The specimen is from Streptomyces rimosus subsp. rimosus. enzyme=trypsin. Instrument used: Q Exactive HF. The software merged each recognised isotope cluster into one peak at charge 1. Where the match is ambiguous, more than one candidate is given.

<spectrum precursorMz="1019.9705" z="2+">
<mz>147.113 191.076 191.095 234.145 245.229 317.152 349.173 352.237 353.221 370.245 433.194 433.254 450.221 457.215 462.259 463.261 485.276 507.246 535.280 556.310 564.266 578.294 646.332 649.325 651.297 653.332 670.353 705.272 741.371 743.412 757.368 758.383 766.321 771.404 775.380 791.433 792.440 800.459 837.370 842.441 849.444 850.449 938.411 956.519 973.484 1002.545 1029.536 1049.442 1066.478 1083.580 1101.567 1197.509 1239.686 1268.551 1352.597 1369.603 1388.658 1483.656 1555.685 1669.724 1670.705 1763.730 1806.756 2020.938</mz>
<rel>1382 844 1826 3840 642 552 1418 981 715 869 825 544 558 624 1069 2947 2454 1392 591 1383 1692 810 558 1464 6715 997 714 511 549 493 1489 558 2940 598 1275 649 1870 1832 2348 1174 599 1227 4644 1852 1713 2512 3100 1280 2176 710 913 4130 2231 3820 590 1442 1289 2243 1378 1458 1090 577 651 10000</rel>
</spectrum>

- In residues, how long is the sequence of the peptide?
  20 residues in total.

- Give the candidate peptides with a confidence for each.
  KIQDANTAMQTADSGGTDSK
Posterior probability: 99%

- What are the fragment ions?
  y1 = 147.113, y2 = 234.145, y3 = 349.173, b3-H2O = 352.237, b3-NH3 = 353.221, b3 = 370.245, y4-NH3 = 433.194, y4 = 450.221, b4 = 485.276, y5 = 507.246, b5 = 556.310, y6 = 564.266, y7 = 651.297, b6-NH3 = 653.332, b6 = 670.353, a7 = 743.412, y8 = 766.321, b7 = 771.404, y9 = 837.370, b8 = 842.441, y10 = 938.411, b9 = 973.484, y11-NH3 = 1049.442, y11 = 1066.478, y12 = 1197.509, y13 = 1268.551, y14-NH3 = 1352.597, y14 = 1369.603, b13 = 1388.658, y15 = 1483.656, y17 = 1669.724